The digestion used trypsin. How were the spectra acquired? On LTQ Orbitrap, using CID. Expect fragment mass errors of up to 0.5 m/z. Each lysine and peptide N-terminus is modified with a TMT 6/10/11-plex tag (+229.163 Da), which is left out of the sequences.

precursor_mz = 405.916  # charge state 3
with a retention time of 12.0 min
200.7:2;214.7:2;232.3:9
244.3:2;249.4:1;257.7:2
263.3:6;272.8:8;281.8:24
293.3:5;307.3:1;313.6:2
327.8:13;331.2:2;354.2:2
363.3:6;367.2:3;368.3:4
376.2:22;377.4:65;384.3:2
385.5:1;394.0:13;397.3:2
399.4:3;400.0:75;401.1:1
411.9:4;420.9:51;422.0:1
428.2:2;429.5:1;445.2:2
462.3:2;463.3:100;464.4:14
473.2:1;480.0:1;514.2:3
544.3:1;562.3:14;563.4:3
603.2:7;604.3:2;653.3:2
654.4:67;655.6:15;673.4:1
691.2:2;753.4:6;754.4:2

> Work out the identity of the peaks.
{"376.2": "y1", "463.3": "y2", "232.3": "y2^2", "562.3": "y3", "281.8": "y3^2", "428.2": "b2", "654.4": "b4", "327.8": "b4^2", "753.4": "b5", "377.4": "b5^2", "420.9": "b6^2", "368.3": "b5-H2O^2", "411.9": "b6-H2O^2", "400.0": "precursor-H2O^3", "464.4": "y2 isotope", "563.4": "y3 isotope", "754.4": "b5 isotope"}

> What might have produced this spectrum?
TPPEVSK
Reliability: 99%
Close rivals: none found